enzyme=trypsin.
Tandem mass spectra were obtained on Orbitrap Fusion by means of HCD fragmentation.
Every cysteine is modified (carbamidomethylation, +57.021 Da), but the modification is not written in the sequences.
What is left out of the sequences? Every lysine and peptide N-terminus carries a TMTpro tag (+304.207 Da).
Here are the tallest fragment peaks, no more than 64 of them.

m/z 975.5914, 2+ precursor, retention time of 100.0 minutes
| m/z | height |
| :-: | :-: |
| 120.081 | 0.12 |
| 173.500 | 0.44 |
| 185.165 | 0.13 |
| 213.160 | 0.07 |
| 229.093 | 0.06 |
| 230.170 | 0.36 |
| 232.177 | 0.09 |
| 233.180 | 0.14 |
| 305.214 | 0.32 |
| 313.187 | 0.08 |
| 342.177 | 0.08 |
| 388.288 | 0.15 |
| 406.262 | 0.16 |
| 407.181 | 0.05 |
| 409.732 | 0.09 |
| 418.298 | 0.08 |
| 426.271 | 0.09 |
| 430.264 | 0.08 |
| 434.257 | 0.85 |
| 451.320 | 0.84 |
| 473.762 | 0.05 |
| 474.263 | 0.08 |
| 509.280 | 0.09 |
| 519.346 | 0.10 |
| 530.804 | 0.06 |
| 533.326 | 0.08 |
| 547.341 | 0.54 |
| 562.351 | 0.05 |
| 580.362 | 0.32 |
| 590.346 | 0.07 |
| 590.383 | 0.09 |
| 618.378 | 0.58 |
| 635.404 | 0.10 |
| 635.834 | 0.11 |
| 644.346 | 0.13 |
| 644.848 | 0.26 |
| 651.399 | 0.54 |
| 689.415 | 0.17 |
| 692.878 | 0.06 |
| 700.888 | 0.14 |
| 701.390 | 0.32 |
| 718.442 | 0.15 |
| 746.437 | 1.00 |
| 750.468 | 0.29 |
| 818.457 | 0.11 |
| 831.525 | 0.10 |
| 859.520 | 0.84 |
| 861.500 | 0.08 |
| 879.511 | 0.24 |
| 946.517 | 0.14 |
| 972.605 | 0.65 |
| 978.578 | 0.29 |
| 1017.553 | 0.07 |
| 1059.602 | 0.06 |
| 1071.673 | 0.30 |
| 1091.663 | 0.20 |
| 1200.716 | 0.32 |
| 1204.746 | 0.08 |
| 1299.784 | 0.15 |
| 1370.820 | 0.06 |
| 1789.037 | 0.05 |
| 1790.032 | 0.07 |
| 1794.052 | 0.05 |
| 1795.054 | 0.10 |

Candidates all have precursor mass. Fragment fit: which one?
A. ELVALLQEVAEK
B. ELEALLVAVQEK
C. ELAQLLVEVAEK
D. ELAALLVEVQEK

The answer is C, ELAQLLVEVAEK.

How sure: very high
Peaks accounted for:
m/z 746.44: b(4)
m/z 434.26: b(1)
m/z 859.52: b(5)
m/z 451.32: y(1)
m/z 972.61: b(6)
m/z 618.38: b(3)
m/z 547.34: b(2)
m/z 651.40: y(3)
m/z 1200.72: b(8)
m/z 305.21: whole tag
m/z 580.36: y(2)
m/z 1071.67: b(7)
m/z 978.58: y(6)
m/z 750.47: y(4)
m/z 879.51: y(5)
m/z 1091.66: y(7)
m/z 406.26: a(1)
m/z 718.44: a(4)
m/z 1299.78: b(9)
m/z 185.17: internal-LV-28
m/z 831.53: a(5)
m/z 519.35: a(2)
m/z 426.27: internal-LAQL
m/z 590.38: a(3)
m/z 313.19: internal-LAQ
m/z 1204.75: y(8)
m/z 861.50: y(5)-18
m/z 213.16: internal-LV
m/z 1370.82: b(10)
m/z 562.35: y(2)-18